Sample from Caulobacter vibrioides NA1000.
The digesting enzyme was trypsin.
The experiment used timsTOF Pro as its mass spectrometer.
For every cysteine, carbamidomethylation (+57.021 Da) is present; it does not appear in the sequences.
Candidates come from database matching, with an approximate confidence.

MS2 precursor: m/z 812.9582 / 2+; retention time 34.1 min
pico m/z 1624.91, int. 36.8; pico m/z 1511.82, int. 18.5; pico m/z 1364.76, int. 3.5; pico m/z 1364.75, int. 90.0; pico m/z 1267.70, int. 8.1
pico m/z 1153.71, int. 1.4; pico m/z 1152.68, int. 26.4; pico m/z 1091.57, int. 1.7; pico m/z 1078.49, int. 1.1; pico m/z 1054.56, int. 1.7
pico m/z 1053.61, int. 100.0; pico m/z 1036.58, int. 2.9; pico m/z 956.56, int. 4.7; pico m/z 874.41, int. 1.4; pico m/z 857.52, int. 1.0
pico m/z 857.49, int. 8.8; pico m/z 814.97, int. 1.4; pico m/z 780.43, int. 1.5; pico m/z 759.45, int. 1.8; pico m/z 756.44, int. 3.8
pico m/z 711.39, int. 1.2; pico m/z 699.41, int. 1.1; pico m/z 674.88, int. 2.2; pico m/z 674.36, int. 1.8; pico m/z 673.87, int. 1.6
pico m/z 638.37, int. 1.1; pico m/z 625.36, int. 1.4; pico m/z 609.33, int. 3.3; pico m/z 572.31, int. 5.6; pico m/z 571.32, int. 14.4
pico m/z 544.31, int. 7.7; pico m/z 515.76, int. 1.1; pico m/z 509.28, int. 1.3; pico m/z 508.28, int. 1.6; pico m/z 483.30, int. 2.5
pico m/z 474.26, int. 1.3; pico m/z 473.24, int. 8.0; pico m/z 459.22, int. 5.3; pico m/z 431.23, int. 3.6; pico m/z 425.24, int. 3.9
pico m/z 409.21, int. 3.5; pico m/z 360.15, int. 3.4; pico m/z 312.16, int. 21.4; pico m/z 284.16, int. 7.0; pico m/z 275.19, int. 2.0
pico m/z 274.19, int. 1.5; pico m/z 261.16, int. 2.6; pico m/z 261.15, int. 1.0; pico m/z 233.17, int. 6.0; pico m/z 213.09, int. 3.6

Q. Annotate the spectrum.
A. y2+ +VR = 274.19, y4+ +AE = 474.26, y5+ +P = 571.32, y6+ +K = 699.41, y7+ +G = 756.44, y8+ +T = 857.49, y9+ +V = 956.56, y10+ +P = 1053.61, y11+ +V = 1152.68, y12+ +D = 1267.70, y13+ +P = 1364.75, y14+ +F = 1511.82, b2+ +IF = 261.16, b4+ +PD = 473.24, b5+ +V = 572.31, y12-H2O++ = 625.36, y13-H2O++ = 673.87, y13-NH3++ = 674.36, b10-H2O+ = 1036.58, a2+ = 233.17, a5+ = 544.31, precursor+ = 1624.91, internal PD = 213.09, internal PDV = 312.16, internal FPD = 360.15, internal PDVP = 409.21, internal FPDV = 459.22, internal PVTGK = 483.30, internal PDVPVT = 609.33

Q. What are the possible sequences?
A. IFPDVPVTGKPAEVR
Conf.: near certain, 99%

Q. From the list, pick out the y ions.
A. y2, y4, y5, y6, y7, y8, y9, y10, y11, y12, y13 and y14.